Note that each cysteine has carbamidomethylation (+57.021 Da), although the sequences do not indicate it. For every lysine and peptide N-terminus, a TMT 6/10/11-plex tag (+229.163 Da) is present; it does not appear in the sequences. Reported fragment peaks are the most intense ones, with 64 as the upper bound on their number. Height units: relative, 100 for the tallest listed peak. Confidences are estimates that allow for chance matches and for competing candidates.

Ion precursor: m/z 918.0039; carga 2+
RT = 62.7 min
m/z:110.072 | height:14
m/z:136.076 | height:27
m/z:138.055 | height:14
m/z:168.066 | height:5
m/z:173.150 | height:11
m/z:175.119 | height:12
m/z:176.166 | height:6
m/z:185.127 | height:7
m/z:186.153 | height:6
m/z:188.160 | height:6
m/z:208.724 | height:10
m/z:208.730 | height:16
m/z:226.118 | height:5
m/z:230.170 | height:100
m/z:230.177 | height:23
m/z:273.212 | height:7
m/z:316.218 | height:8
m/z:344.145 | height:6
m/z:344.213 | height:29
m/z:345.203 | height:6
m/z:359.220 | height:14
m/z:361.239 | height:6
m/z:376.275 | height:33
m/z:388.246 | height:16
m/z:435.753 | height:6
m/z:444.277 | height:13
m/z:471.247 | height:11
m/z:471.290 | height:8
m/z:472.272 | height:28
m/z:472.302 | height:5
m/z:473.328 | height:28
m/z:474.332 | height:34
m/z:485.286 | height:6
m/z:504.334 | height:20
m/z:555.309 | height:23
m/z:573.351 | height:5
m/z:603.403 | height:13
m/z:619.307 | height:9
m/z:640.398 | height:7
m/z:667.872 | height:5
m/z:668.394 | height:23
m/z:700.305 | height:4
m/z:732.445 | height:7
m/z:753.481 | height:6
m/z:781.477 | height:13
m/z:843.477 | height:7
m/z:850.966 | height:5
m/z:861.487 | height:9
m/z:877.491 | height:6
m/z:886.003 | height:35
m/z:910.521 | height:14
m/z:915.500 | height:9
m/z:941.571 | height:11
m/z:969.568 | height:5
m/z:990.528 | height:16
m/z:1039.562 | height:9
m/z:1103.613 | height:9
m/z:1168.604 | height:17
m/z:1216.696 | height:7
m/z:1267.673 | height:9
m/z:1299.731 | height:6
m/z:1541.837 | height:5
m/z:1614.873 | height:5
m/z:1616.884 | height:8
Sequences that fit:
1. NQM[Oxidation]LIEEEVQK, 99%
PTMs: oxidation on M3
Elemental formula: C73[13C]8H137N17[15N]2O26S
Intensity explained: 54%
Taxon: Homo sapiens
Peak labels:
y1 376.275
y2 504.334
y3 603.403
y4 732.445
y5 861.487
y6 990.528
y7 1103.613
y8 1216.696
b1 344.213
b2 472.272
b3 619.307
y5-H2O 843.477
y9-CH4SO 1299.731
b3-CH4SO 555.309
b4-CH4SO 668.394
b5-CH4SO 781.477
b6-CH4SO 910.521
b7-CH4SO 1039.562
b8-CH4SO 1168.604
b9-CH4SO 1267.673
a1 316.218
a2 444.277
prec-CH4SO++ 886.003
whole tag 230.170

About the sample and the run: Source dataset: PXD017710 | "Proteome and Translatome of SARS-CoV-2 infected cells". The sample analysed here came from Homo sapiens. Sample details: run type: fraction series; material: cells; fraction: 2. enzyme=trypsin. Instrument used: Q Exactive HF. Fragmentation used: HCD.